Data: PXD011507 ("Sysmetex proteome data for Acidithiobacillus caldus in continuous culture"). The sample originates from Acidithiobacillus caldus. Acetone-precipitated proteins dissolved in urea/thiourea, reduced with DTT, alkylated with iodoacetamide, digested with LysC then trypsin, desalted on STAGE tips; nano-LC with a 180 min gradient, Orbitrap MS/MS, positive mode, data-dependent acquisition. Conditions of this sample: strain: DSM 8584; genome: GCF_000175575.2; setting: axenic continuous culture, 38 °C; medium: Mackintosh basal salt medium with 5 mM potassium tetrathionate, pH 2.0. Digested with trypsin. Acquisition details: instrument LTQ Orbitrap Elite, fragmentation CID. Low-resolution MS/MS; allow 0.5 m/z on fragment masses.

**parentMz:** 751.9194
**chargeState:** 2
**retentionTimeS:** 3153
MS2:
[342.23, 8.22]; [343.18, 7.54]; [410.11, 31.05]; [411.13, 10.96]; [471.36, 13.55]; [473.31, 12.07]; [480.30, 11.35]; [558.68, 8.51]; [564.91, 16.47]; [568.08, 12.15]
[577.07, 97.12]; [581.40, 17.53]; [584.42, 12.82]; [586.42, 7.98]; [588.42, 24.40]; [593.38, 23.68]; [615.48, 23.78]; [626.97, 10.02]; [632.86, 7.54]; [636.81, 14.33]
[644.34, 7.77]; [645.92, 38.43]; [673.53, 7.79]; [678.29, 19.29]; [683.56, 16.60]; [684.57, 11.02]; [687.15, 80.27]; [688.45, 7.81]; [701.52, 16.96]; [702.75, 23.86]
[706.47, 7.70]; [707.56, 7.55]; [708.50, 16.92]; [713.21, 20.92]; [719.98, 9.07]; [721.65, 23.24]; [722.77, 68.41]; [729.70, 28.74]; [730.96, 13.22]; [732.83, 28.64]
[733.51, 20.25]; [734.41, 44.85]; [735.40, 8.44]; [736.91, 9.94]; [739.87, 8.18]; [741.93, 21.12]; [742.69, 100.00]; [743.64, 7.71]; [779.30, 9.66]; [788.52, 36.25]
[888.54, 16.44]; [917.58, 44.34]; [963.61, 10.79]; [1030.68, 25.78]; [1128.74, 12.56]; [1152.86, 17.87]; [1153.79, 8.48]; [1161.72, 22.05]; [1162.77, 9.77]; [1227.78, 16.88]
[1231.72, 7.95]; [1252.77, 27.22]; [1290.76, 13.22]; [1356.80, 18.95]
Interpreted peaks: 342.23 is b3; 473.31 is b4; 564.91 is b10^2; 581.40 is y10^2; 586.42 is b5; 588.42 is y5; 645.92 is y11^2; 701.52 is y6; 742.69 is p-18^2; 788.52 is y7; 917.58 is y8; 1030.68 is y9; 1128.74 is b10; 1161.72 is y10; 1162.77 is y10 isotope; 1227.78 is b11; 1290.76 is y11; 1356.80 is b12
Proposed peptides:
* VIEMLESIGRVEK - 99%
Formula: C65H115N17O21S
Matched intensity: 33%
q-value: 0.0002
Residues whose order the peaks leave open: V1-I2, G9-R10